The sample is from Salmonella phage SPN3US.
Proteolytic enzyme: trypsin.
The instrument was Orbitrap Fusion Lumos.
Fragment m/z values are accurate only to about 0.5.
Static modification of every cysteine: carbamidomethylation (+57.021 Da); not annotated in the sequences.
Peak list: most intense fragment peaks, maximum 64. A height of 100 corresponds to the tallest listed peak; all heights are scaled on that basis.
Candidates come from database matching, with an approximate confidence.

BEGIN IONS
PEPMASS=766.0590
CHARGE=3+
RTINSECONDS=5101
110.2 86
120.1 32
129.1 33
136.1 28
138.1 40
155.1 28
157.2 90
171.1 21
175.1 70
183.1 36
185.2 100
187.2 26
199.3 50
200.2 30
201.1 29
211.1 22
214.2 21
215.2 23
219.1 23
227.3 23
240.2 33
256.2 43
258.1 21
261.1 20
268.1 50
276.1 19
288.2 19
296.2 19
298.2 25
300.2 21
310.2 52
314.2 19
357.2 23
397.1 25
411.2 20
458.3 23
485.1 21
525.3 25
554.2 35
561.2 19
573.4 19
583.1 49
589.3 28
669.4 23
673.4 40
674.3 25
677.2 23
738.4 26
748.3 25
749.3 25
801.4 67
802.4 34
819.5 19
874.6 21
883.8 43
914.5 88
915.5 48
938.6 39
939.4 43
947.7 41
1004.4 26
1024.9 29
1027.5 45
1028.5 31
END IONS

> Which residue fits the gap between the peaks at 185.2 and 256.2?
The match is alanine (A): gap 71.0, residue mass 71.0.

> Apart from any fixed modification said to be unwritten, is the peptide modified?
Reportable modification: yes; oxidation on M4.

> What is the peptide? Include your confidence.
#1 IAAM[Oxidation]QEEDVEHLLQNTGIIR | high

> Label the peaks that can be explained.
  110.2 immonium H
  157.2 a2 or y1-18
  175.1 y1
  185.2 b2
  256.2 b3
  288.2 y2
  458.3 y4
  583.1 y10^2+
  589.3 y15^3+
  673.4 y6
  748.3 b13^2+
  801.4 y7
  802.4 y7 isotope
  874.6 y15-18^2+
  883.8 y15^2+
  914.5 y8
  915.5 y8 isotope
  947.7 y16^2+
  1027.5 y9
  1028.5 y9 isotope

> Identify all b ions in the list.
b2, b3 and b13.